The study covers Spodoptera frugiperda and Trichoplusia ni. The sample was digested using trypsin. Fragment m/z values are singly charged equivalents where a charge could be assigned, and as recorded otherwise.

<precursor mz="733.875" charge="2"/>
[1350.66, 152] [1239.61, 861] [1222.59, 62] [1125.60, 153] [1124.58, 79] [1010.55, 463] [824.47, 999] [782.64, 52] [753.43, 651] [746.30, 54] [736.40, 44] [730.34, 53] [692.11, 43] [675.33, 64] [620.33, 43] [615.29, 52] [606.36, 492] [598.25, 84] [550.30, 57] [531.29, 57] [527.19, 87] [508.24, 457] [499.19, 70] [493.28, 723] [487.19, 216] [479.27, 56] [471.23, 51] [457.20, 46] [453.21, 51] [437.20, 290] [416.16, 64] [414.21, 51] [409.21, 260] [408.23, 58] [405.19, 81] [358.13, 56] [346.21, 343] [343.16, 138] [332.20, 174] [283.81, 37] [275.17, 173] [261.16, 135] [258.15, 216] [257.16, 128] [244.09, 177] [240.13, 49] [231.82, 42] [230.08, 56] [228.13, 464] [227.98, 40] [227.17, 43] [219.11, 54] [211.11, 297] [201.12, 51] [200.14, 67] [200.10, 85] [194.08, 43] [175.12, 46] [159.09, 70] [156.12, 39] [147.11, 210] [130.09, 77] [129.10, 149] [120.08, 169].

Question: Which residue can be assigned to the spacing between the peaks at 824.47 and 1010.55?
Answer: Gap of 186.08 observed, consistent with residue mass 186.08 for tryptophan (W).

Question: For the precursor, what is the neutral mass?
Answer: 1465.735 Da, where the mass equals 2 times (m/z − 1.00728).

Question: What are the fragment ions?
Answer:
| m/z | ion |
|---|---|
| 147.11 | y1 |
| 275.17 | y2 |
| 346.21 | y3 |
| 493.28 | y4 |
| 606.36 | y5 |
| 753.43 | y6 |
| 824.47 | y7 |
| 1010.55 | y8 |
| 1124.58 | y9 |
| 1239.61 | y10 |
| 228.13 | b2 |
| 343.16 | b3 |
| 457.20 | b4 |
| 129.10 | y1-H2O |
| 130.09 | y1-NH3 |
| 257.16 | y2-H2O |
| 258.15 | y2-NH3 |
| 736.40 | y6-NH3 |
| 1222.59 | y10-NH3 |
| 1350.66 | y11-NH3 |
| 675.33 | y11-H2O(2+) |
| 211.11 | b2-NH3 |
| 200.14 | a2 |
| 200.10 | int AQ |
| 219.11 | int AF |
| 230.08 | int DN |
| 244.09 | int QD |
| 261.16 | int FL |
| 332.20 | int AFL |
| 358.13 | int QDN |
| 405.19 | int WAF |
| 408.23 | int FLF |
| 416.16 | int DNW |
| 479.27 | int AFLF |
| 487.19 | int DNWA |
| 120.08 | imm F |
| 159.09 | imm W |

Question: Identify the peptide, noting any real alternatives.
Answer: VQDNWAFLFAQK
Est. probability: 99%

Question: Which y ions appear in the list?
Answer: y1, y2, y3, y4, y5, y6, y7, y8, y9 and y10.

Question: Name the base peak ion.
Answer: The peak at m/z 824.47 is the ion y7, which here means the last 7 residues (AFLFAQK), charge 1+.

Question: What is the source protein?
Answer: Deoxyribodipyrimidine photo-lyase (LOC118282024, A0A9R0ETD8, Spodoptera frugiperda), residues 134 to 145; it is shared, with other genes numbering 1.

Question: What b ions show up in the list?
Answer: b2, b3 and b4.